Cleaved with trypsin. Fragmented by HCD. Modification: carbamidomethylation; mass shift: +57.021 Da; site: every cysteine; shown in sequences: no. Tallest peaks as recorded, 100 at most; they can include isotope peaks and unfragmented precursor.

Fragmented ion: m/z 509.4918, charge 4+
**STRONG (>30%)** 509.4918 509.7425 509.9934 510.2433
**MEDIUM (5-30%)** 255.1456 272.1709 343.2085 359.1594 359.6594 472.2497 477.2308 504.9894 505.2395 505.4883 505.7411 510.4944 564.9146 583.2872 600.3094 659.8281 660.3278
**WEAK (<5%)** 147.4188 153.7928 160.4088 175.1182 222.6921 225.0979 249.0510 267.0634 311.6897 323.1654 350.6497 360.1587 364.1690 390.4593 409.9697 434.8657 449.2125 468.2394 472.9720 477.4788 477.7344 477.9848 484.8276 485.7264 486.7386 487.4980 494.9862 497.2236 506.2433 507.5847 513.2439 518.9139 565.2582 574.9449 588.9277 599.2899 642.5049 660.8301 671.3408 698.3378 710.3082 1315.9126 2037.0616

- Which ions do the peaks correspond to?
  175.1182 y1+, 272.1709 y2+, 343.2085 y3+, 472.2497 y4+, 600.3094 y5+, 671.3408 y6+, 513.2439 y9++, 659.8281 y11++, 477.2308 y15++++, 359.1594 b5++, 564.9146 b13+++, 255.1456 y2-NH3+, 583.2872 y5-NH3+, 497.2236 b7-NH3++, 504.9894 parent-H2O++++, 505.2395 parent-NH3++++, 509.4918 parent++++, 506.2433 DHRP internal, 359.6594 b5++ iso1, 360.1587 b5++ iso2, 477.4788 y15++++ iso1, 477.7344 y15++++ iso2, 477.9848 y15++++ iso3, 505.4883 parent-NH3++++ iso1, 505.7411 parent-NH3++++ iso2, 509.7425 parent++++ iso1, 509.9934 parent++++ iso2, 510.2433 parent++++ iso3, 660.3278 y11++ iso1, 660.8301 y11++ iso2

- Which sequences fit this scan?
  ECRRDHRPPCAQEAPR
Conf.: very high
Alternative assignments: none close